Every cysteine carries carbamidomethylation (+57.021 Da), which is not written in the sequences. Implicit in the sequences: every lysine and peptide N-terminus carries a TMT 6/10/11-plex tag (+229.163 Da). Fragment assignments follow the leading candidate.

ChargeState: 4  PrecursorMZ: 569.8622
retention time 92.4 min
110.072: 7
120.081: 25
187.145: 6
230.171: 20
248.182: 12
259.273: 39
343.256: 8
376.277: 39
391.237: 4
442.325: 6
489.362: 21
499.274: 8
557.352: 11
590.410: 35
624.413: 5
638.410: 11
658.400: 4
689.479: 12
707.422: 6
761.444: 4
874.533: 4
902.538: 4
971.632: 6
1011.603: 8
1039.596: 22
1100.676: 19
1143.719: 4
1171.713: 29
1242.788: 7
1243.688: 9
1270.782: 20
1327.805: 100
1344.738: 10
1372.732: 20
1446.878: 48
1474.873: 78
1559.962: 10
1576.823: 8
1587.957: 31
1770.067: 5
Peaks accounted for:
376.277  y1
489.362  y2
590.410  y3
689.479  y4
343.256  b1
442.325  b2
557.352  b3
971.632  b5
1100.676  b6
1171.713  b7
1270.782  b8
1327.805  b9
1474.873  b10
1587.957  b11
1770.067  b13-18
1143.719  a7
1242.788  a8
1446.878  a10
1559.962  a11
120.081  immonium F
230.171  whole tag
What it could be:
#1 IVDGKEAVGFLVTIK (prob. 99%)
Modifications: only the fixed ones; Precursor mass error: +3.2 ppm; Intensity explained: 74%; Backbone bonds with an ion: 13 of 14; From protein: Dihydrolipoyllysine-residue succinyltransferase component of 2-oxoglutarate dehydrogenase complex (odhB, P16263); Location: 390-404; Protein's organism: Bacillus subtilis

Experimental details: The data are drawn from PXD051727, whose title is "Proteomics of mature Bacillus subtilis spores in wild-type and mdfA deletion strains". The sample is from Bacillus subtilis PY79. Sample conditions: strain: PY79; material: mature spores; extract: high pH reversed-phase peptide fraction; fraction: 7. Protein digestion was performed with trypsin. Measured on Orbitrap Fusion.